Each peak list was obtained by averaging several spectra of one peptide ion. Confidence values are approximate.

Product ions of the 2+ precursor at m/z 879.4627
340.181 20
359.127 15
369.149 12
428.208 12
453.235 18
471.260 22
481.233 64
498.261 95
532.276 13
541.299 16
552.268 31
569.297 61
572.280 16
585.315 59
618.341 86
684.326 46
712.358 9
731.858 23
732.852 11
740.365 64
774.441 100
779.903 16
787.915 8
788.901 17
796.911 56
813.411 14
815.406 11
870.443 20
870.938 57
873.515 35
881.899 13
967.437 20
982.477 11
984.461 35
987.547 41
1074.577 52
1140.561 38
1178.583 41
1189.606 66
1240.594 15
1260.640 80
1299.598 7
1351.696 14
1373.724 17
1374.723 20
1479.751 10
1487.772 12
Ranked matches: {"GNVNLADSNVRPLEIF": "99%"}
Monoisotopic mass: 1756.9108 Da; Stretches of unproven order: G1-V3, P12-E14
Matched peaks: y6 at 774.44, b5 at 498.26, y5 at 618.34, y11 at 1260.64, y10 at 1189.61, b14(2+) at 740.37, b5-NH3 at 481.23, b6 at 569.30, parent-NH3(2+) at 870.94, b15(2+) at 796.91, y9 at 1074.58, b7 at 684.33, y8 at 987.55, b11 at 1140.56, b10 at 984.46, y7 at 873.52, b6-NH3 at 552.27, b14-NH3(2+) at 731.86, b10-NH3 at 967.44, y12 13C at 1374.72, parent-H2O(2+) at 870.44, internal PLE at 340.18, y12 at 1373.72, a6 at 541.30, y13 at 1487.77, b14 at 1479.75, b15-H2O(2+) at 787.92

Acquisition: The sample was obtained from Zea mays. Fragmented by CID.